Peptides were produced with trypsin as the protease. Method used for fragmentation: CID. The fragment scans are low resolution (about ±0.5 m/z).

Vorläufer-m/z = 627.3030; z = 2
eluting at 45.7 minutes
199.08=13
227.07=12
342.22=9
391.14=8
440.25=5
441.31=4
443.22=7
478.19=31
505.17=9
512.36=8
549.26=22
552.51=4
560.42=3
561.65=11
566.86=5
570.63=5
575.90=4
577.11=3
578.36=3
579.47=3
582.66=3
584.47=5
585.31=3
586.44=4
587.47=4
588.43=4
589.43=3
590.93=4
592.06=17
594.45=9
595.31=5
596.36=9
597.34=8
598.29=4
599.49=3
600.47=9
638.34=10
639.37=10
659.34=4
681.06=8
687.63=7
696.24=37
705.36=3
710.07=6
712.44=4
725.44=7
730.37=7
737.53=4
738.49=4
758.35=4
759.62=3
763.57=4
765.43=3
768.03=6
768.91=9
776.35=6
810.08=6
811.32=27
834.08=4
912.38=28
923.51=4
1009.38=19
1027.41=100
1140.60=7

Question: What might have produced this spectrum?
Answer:
#1 LLDTS[Formyl]FASSER - 0.90

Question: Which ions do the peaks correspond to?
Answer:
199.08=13 [a2]
227.07=12 [b2]
342.22=9 [b3]
391.14=8 [y3]
440.25=5 [?]
441.31=4 [?]
443.22=7 [b4]
478.19=31 [y4]
505.17=9 [y9-H2O++]
512.36=8 [?]
549.26=22 [y5]
552.51=4 [?]
560.42=3 [?]
561.65=11 [?]
566.86=5 [?]
570.63=5 [?]
575.90=4 [?]
577.11=3 [?]
578.36=3 [?]
579.47=3 [?]
582.66=3 [?]
584.47=5 [?]
585.31=3 [?]
586.44=4 [?]
587.47=4 [?]
588.43=4 [?]
589.43=3 [?]
590.93=4 [?]
592.06=17 [?]
594.45=9 [?]
595.31=5 [?]
596.36=9 [?]
597.34=8 [?]
598.29=4 [?]
599.49=3 [?]
600.47=9 [?]
638.34=10 [?]
639.37=10 [?]
659.34=4 [?]
681.06=8 [?]
687.63=7 [?]
696.24=37 [y6]
705.36=3 [b6]
710.07=6 [?]
712.44=4 [?]
725.44=7 [?]
730.37=7 [?]
737.53=4 [?]
738.49=4 [?]
758.35=4 [b7-H2O]
759.62=3 [?]
763.57=4 [?]
765.43=3 [?]
768.03=6 [?]
768.91=9 [?]
776.35=6 [b7]
810.08=6 [?]
811.32=27 [y7]
834.08=4 [?]
912.38=28 [y8]
923.51=4 [?]
1009.38=19 [y9-H2O]
1027.41=100 [y9]
1140.60=7 [y10]